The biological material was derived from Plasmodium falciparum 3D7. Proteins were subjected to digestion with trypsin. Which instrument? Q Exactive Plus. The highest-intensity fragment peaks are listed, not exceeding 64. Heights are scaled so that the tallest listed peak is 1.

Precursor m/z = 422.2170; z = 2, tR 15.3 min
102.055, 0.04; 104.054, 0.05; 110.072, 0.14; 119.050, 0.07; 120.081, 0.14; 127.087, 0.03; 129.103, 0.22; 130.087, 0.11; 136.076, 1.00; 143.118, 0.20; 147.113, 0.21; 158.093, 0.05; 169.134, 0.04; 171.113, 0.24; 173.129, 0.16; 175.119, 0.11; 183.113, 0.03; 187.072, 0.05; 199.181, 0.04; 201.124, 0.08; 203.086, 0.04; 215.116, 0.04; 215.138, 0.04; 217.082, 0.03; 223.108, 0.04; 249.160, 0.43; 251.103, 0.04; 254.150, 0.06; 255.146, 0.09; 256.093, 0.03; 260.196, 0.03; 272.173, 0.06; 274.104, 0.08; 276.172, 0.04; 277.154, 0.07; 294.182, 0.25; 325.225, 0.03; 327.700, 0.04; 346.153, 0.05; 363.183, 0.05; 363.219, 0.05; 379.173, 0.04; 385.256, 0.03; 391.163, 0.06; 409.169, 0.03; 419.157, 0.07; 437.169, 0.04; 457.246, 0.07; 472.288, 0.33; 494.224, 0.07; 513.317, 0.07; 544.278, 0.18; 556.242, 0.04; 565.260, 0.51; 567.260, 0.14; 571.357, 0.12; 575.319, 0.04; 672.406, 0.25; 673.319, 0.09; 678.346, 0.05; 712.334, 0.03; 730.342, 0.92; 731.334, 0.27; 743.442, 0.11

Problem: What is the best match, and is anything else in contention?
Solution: IGESYFK
Estimated confidence: very high, 99%

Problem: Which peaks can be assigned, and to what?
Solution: imm E = 102.055, imm F = 120.081, y1-18 = 129.103, y1-17 = 130.087, imm Y = 136.076, a2 = 143.118, y1 = 147.113, b2 = 171.113, int(GE) = 187.072, int(ES) = 217.082, int(SY-28) = 223.108, int(SY) = 251.103, int(GES-18) = 256.093, int(GES) = 274.104, y2-18 = 276.172, y2-17 = 277.154, y2 = 294.182, int(GESY) = 437.169, y3 = 457.246, y4 = 544.278, y5 = 673.319, y6-18 = 712.334, y6 = 730.342